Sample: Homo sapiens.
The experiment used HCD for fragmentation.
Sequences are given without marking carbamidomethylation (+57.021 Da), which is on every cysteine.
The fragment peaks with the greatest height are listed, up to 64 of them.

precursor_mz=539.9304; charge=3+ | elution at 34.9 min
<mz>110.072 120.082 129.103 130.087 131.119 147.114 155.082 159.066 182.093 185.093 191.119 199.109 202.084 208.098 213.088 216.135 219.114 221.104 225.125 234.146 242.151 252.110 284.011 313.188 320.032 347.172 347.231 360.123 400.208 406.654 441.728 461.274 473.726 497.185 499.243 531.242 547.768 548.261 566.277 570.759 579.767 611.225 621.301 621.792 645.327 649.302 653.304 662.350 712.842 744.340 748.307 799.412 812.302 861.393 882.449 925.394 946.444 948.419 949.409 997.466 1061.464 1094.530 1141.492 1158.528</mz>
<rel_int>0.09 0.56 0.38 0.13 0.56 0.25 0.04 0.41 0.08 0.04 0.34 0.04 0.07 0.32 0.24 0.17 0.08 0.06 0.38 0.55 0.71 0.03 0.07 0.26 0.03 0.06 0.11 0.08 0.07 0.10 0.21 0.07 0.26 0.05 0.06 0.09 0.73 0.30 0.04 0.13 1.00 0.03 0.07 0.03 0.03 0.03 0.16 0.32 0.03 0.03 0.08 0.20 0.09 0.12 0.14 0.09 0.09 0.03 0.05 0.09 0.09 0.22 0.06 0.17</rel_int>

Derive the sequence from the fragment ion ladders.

Precursor: m/z 539.9304; charge: 3+; neutral mass: 1616.769 Da.

y series, C-terminal residue first, counted from water plus a proton (19.018):
y1 147.114: +128.096 = K
y2 234.146: +87.032 = S
y3 347.231: +113.085 = L/I
y4 461.274: +114.043 = N
y6 662.350: +201.076 = a mass that would fit N + S
y7 799.412: +137.062 = H
y8 946.444: +147.032 = M(+15.99)
y9 1061.464: +115.020 = D
y10 1158.528: +97.064 = P
From the final y ion to the full peptide (MH+): 459.25 = a gap of unknown composition

b series, N-terminal end first, starting from the mass of a proton (1.007):
b2 242.151: +241.144 = a mass that would fit L/I + Q
b3 313.188: +71.037 = A

Across the two ladders, b 313.188 to the complement of y 1158.528: 147.07 = F

From these steps alone: <241.144>AFPDM(+15.99)H<201.076>NLSK. Any L could be I.

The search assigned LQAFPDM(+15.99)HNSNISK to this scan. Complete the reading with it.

Gap 241.144 -> LQ (241.143)
Gap 201.076 -> NS (201.075)
Calculated mass 1616.762 Da; observed 1616.769 Da.

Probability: 0.99
Fragment ions: y1 at 147.114, y2 at 234.146, y3 at 347.231, y4 at 461.274, y6 at 662.350, y7 at 799.412, y7^2+ at 400.208, y8 at 946.444, y8^2+ at 473.726, y9 at 1061.464, y9^2+ at 531.242, y10 at 1158.528, y10^2+ at 579.767, y11^2+ at 653.304, b2 at 242.151, b3 at 313.188, y1-18 at 129.103, y1-17 at 130.087, y2-18 at 216.135, y6-17 at 645.327, y8-64 at 882.449, y8-64^2+ at 441.728, y9-64^2+ at 499.243, y10-64 at 1094.530, y10-17 at 1141.492, y10-64^2+ at 547.768, y10-18^2+ at 570.759, y11-64^2+ at 621.301, y13-17^2+ at 744.340, b2-17 at 225.125, int(PD-28) at 185.093, int(AF-28) at 191.119, int(NS) at 202.084, int(PD) at 213.088, int(AF) at 219.114, int(HN) at 252.110, int(QAF) at 347.172, int(PDM(+15.99)) at 360.123, int(PDM(+15.99)H) at 497.185, int(PDM(+15.99)HN) at 611.225, immonium H at 110.072, immonium F at 120.082